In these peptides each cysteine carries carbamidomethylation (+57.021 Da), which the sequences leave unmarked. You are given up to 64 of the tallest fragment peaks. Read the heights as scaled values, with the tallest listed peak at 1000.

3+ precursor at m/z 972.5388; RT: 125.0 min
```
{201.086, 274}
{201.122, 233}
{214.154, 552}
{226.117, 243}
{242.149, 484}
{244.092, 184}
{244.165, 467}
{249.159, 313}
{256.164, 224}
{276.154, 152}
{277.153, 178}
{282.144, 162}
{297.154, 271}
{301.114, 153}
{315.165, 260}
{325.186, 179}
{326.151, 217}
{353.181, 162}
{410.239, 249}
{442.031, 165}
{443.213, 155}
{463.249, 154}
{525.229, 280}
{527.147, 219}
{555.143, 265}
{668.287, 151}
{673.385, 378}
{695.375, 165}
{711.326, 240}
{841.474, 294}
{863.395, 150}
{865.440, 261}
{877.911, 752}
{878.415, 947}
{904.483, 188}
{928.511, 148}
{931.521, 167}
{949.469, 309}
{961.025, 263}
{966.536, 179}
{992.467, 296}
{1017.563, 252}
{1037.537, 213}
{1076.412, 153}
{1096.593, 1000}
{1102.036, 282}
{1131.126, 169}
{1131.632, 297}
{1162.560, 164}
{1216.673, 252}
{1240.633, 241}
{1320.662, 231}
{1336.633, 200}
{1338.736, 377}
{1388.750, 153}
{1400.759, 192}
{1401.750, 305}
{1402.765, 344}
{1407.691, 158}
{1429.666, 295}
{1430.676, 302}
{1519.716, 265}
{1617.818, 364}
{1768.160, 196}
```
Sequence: QIGADGLNLLINNAAVNKPASPAPLSATGK - 90%
PTMs: none | Molecular formula: C127H215N37O41 | Theoretical neutral mass: 2914.5876 Da | Matched intensity: 34% | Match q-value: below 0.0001 | Source protein: Zgc:158868 (zgc:158868, A0A671Y4L5) | Protein positions: 82-111 | Taxon: Sparus aurata
Peaks accounted for: 463.25: y5, 673.39: y7, 841.47: y9, 928.51: y10, 1096.59: y12, 1338.74: y14, 904.48: y19²⁺, 961.03: y20²⁺, 1017.56: y21²⁺, 1131.13: y23²⁺, 242.15: b2, 282.14: b3-NH3, 353.18: b4-NH3, 525.23: b6-NH3, 865.44: b9-NH3, 214.15: a2, 966.54: prec-H2O³⁺, 244.09: int GAD, 301.11: int GADG, 1131.63: y23²⁺ M+1

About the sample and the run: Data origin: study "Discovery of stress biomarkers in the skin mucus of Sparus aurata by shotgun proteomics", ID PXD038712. Derived from Sparus aurata. Conditions of this sample: material: skin mucus; treatment: hypoxia. The digesting enzyme was trypsin. Run on Q Exactive.